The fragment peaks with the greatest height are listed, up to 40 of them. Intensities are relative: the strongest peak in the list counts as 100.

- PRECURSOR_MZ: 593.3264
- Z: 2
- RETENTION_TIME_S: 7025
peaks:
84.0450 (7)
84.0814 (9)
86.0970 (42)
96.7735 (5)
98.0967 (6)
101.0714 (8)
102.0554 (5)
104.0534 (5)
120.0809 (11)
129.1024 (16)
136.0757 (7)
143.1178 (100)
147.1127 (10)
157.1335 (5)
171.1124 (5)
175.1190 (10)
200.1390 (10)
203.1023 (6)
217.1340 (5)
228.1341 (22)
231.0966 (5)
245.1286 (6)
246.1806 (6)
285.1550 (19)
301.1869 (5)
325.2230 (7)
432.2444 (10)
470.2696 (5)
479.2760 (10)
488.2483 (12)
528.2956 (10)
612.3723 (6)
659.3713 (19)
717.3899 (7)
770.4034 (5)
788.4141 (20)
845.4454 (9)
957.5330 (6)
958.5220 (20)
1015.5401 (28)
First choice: [Carbamidomethyl]-LGGLEGAVGEVK, probability 70%
Fragment annotation:
143.1178	a1
86.0970	imm(L/I)
1015.5401	y11
228.1341	b2
788.4141	y8
958.5220	y10
285.1550	b3
659.3713	y7
129.1024	y1-H2O
200.1390	a2
147.1127	y1
432.2444	y4
84.0814	imm(K-NH3)
84.0450	imm(E-H2O)
246.1806	y2
770.4034	y8-H2O
171.1124	b1
102.0554	imm(E)

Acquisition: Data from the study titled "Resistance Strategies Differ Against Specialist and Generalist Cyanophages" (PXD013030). Experimental condition: organism: Synechococcus; treatment: cyanophage infection. Proteins were digested with trypsin. Setup: Q Exactive, HCD.